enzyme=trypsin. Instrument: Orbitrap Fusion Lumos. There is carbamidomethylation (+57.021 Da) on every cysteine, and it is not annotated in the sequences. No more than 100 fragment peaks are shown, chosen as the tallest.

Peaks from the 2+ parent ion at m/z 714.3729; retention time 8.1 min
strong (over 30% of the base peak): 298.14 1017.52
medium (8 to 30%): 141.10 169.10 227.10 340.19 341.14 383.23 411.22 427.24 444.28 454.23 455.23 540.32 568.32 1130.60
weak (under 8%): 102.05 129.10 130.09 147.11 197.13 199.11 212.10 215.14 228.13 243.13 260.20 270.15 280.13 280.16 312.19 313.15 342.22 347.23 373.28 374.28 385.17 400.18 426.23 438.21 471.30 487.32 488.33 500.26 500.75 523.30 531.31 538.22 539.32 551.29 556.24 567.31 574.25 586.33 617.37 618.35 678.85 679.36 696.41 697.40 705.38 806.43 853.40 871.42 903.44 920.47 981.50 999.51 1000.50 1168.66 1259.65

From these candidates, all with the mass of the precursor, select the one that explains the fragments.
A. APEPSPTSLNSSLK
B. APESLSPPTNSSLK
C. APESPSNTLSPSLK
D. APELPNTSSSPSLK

Chosen: D (APELPNTSSSPSLK). The b and y ion matches total 8 for A, 9 for B, 11 for C and 16 for D.

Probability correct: 99%
What each peak is:
- y10, 1017.52
- b3, 298.14
- PE internal, 227.10
- y4, 444.28
- b2, 169.10
- y11, 1130.60
- PEL internal, 340.19
- ELPN internal, 454.23
- a2, 141.10
- b4, 411.22
- a4, 383.23
- y9, 920.47
- y7, 705.38
- y8, 806.43
- y12, 1259.65
- b3-H2O, 280.13
- y2, 260.20
- y6, 618.35
- y10-NH3, 1000.50
- y5, 531.31
- PE-CO internal, 199.11
- EL internal, 243.13
- y10-H2O, 999.51
- y1, 147.11
- PNT internal, 313.15
- y1-H2O, 129.10
- PN internal, 212.10
- y10-NH3++, 500.75
- a3, 270.15
- y13++, 678.85
- y9-NH3, 903.44
- immonium E, 102.05
- y10-H2O++, 500.26
- EL-CO internal, 215.14
- y1-NH3, 130.09
- PNTSSS internal, 574.25
- PNTS internal, 400.18
- y3, 347.23